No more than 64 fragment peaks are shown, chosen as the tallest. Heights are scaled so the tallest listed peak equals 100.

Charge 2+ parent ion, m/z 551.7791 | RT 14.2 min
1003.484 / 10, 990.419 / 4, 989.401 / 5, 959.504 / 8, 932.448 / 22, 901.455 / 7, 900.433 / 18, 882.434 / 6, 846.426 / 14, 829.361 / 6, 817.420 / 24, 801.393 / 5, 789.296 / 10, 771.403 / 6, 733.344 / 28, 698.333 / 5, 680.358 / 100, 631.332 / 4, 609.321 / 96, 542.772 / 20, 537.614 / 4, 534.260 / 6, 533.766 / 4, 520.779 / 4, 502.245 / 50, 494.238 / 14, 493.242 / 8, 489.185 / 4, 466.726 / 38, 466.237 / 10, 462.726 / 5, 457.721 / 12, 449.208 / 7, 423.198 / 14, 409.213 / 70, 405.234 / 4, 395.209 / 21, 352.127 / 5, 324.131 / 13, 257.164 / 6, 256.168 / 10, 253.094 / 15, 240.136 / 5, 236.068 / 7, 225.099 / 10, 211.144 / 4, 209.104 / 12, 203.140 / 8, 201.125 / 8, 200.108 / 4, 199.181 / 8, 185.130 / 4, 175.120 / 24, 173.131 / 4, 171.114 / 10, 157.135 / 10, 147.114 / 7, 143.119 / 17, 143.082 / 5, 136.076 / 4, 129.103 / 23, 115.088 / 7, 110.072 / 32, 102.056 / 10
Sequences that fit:
  VADHAGFMVR (99%)
Mods: none | Mass error: +4.3 ppm | Explained intensity: 69% | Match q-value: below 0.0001
Fragment assignments: 175.120 y1, 405.234 y3, 609.321 y5, 680.358 y6, 817.420 y7, 409.213 y7(2+), 932.448 y8, 466.726 y8(2+), 1003.484 y9, 502.245 y9(2+), 171.114 b2, 423.198 b4, 494.238 b5, 698.333 b7, 257.164 y2-NH3, 457.721 y8-H2O(2+), 493.242 y9-H2O(2+), 143.119 a2, 395.209 a4, 542.772 parent-H2O(2+), 209.104 internal HA, 225.099 internal DH-CO, 253.094 internal DH, 324.131 internal ADH, 110.072 imm(H)
Likely interfering peptide: AALLEEQAEK [z=2] - 143.082 b2, 147.114 y1, 256.168 b3, 733.344 y6, 846.426 y7, 959.504 y8

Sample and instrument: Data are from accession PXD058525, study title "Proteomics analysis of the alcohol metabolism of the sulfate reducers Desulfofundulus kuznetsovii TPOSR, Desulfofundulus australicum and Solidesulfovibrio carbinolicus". Recorded for this sample: material: cells; genotype: wild type; treatment: electron donor: ethanol; dose: 20 mM; medium: sulfate basal medium with cobalt and vitamin B12; time: mid-exponential phase. The proteins were cleaved with trypsin. For these measurements the instrument was Orbitrap Exploris 480 and fragmentation was done by HCD.